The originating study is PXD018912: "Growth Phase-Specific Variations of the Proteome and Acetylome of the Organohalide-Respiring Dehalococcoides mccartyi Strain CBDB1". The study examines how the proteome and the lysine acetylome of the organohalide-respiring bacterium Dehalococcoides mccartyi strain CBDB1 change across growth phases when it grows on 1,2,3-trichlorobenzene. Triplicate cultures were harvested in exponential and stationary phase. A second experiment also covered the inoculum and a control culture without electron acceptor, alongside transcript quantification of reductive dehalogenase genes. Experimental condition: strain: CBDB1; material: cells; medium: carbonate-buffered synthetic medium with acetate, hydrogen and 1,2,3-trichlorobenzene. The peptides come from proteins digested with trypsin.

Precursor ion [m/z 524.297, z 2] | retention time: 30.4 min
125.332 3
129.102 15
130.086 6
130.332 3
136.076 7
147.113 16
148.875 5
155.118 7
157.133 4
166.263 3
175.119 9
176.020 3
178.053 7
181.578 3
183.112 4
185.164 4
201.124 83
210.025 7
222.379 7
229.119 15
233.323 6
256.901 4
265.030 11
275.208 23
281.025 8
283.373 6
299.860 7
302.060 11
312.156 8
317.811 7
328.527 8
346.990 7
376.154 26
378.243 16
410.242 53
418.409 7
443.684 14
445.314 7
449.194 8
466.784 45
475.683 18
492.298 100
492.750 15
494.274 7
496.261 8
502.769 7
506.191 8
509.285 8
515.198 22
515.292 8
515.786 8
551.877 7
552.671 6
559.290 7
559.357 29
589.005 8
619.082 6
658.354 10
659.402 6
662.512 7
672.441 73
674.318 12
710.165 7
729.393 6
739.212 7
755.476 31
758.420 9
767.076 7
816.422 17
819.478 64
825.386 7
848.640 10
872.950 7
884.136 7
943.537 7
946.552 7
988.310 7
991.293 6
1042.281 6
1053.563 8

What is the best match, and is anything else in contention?
  DLM(ox)INAVKK: secure

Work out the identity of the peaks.
129.102: y1-H2O, 130.086: y1-NH3, 147.113: y1, 201.124: a2, 229.119: b2, 275.208: y2, 312.156: b3-CH4SO, 376.154: b3, 378.243: y7-CH4SO++, 410.242: y7++, 445.314: y4, 466.784: y8++, 492.298: parent-CH4SO++, 515.292: parent-H2O++, 515.786: parent-NH3++, 559.357: y5, 672.441: y6, 674.318: b6, 755.476: y7-CH4SO, 819.478: y7

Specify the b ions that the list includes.
b2, b3 and b6.

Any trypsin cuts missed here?
1 missed, following K8.